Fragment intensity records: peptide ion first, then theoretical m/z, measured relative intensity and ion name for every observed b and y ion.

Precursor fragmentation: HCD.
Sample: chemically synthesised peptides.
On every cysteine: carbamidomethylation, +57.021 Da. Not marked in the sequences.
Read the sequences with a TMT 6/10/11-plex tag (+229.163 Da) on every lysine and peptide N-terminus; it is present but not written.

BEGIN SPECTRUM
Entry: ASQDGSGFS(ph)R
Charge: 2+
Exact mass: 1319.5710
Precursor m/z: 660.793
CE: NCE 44
peak_mz intensity assignment
631.32 1000 b4
175.12 940 y1
301.21 640 b1
688.35 370 b5
516.30 340 b3
832.40 320 b7
388.24 270 b2
775.38 240 b6
END SPECTRUM

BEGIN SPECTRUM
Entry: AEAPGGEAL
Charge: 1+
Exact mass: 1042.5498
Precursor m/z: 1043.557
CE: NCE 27
peak_mz intensity assignment
501.29 1000 b3
543.28 410 y6
430.25 370 b2
841.43 330 b7
912.46 240 b8
614.31 110 y7
301.21 90 b1
712.38 80 b6
655.36 70 b5
598.34 50 b4
743.36 20 y8
END SPECTRUM

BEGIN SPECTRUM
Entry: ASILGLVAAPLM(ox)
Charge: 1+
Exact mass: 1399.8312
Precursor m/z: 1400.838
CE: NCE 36
peak_mz intensity assignment
671.43 1000 b5
784.51 780 b6
883.58 460 b7
614.41 440 b4
501.32 430 b3
388.24 400 b2
954.62 380 b8
301.21 160 b1
376.19 130 y3
166.05 100 y1
1025.66 100 b9
279.14 70 y2
END SPECTRUM

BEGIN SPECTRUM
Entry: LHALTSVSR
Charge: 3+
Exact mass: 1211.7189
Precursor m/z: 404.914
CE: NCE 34
peak_mz intensity assignment
240.66 1000 b2++
480.31 820 b2
549.30 820 y5
343.25 500 b1
448.25 400 y4
551.35 400 b3
276.18 350 b3++
175.12 240 y1
662.38 220 y6
361.22 130 y3
262.15 90 y2
733.42 70 y7
332.72 30 b4++
476.29 30 b7++
664.43 20 b4
END SPECTRUM

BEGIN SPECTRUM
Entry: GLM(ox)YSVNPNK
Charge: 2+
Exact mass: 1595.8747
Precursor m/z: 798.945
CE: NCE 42
peak_mz intensity assignment
587.37 1000 y3
287.19 550 b1
400.28 550 b2
376.28 390 y1
701.41 330 y4
490.32 120 y2
800.48 100 y5
547.31 90 b3
887.51 90 y6
797.41 60 b5
1050.58 50 y7
710.37 40 b4
896.47 30 b6
1010.52 20 b7
1107.57 20 b8
END SPECTRUM

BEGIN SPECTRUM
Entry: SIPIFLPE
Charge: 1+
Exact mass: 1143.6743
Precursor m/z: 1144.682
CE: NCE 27
peak_mz intensity assignment
900.58 1000 b6
787.49 430 b5
430.29 410 b2
640.42 190 b4
715.40 120 y6
317.20 60 b1
245.11 30 y2
527.34 20 b3
828.49 20 y7
997.63 20 b7
END SPECTRUM

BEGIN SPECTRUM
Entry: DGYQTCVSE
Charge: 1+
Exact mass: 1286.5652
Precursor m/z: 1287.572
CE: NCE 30
peak_mz intensity assignment
1053.49 1000 b7
693.34 990 b4
954.42 980 b6
565.28 620 b3
794.39 610 b5
345.20 550 b1
1140.52 500 b8
402.22 170 b2
943.38 40 y8
494.19 30 y4
595.24 20 y5
723.30 20 y6
END SPECTRUM